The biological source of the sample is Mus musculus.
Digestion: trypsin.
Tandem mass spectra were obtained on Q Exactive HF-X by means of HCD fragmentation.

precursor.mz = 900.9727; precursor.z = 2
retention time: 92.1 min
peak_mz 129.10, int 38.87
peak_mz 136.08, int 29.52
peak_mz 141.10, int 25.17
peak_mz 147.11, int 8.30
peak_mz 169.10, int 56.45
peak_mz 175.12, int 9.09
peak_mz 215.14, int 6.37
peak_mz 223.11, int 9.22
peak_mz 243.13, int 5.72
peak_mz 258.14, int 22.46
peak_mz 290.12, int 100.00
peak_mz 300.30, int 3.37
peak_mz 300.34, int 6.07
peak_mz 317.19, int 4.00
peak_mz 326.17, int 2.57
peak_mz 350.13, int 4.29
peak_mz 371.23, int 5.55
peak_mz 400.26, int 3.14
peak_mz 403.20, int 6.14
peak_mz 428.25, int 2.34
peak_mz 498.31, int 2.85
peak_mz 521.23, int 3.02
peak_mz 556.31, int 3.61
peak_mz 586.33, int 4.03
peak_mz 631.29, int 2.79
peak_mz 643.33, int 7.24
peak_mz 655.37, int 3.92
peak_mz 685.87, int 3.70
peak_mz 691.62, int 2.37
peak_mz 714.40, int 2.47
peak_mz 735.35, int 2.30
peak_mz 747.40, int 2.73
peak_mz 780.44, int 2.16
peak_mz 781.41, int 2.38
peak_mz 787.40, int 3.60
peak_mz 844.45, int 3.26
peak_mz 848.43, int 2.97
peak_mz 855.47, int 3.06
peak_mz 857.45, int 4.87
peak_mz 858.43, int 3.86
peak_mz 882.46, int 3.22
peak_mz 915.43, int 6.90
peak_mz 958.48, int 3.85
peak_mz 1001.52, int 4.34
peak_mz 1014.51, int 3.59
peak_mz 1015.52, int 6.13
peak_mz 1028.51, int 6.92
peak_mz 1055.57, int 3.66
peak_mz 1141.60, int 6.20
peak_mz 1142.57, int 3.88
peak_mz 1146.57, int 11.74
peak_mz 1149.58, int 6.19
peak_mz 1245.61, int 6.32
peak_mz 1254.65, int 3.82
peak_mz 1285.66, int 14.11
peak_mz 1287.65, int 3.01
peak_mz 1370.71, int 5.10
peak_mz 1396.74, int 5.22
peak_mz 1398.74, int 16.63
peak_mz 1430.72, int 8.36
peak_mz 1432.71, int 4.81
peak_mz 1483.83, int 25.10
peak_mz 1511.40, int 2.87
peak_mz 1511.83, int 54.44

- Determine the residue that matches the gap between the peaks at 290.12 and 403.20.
  That is a gap of 113.08, so it matches leucine or isoleucine (L/I) (residue mass 113.08).

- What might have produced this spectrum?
  SGLLGQVMLDRDIIPAC (confidence 0.99)

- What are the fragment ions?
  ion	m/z
PA-CO internal	141.10
PA internal	169.10
b3	258.14
y3	290.12
b4	371.23
a5	400.26
y4	403.20
b5	428.25
b6	556.31
b12++	643.33
b7	655.37
b14-H2O++	747.40
y7	787.40
y16-H2O++	848.43
y16++	857.45
b9-NH3	882.46
b10	1014.51
y9	1015.52
y10	1146.57
y11	1245.61
b12	1285.66
b13	1398.74
y13	1430.72
a14	1483.83
b14	1511.83